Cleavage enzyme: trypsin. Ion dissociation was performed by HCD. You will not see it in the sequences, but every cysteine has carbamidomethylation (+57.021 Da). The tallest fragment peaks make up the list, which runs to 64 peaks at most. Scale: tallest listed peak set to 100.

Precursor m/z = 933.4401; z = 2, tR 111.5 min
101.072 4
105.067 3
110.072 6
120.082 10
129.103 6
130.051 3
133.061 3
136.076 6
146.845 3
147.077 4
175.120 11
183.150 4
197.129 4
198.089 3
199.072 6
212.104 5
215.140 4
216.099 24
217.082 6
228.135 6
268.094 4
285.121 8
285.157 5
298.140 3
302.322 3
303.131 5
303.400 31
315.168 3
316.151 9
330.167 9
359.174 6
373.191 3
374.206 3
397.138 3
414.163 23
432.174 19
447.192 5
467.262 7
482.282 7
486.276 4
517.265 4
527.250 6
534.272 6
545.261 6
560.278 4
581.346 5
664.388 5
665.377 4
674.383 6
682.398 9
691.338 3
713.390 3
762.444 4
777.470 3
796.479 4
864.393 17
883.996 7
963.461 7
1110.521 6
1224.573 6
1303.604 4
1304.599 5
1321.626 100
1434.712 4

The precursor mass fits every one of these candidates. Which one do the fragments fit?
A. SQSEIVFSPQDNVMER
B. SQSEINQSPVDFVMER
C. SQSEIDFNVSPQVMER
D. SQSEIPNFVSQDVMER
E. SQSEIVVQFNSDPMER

Option D.

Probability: 99%
Fragment ions: y1 +R (175.12), y4 +VME (534.27), y7 +SQD (864.39), y8 +V (963.46), y9 +F (1110.52), y10 +N (1224.57), y11 +P (1321.63), y12 +I (1434.71), b2 +SQ (216.10), b3 +S (303.13), b4 +E (432.17), b5 +I (545.26), y11-NH3 (1304.60), b2-H2O (198.09), b2-NH3 (199.07), b3-H2O (285.12), b4-H2O (414.16), b5-H2O (527.25), a5 (517.27), PN internal (212.10), SE internal (217.08), VSQ internal (315.17), SEI internal (330.17), PNF internal (359.17), imm(Q) (101.07), imm(F) (120.08)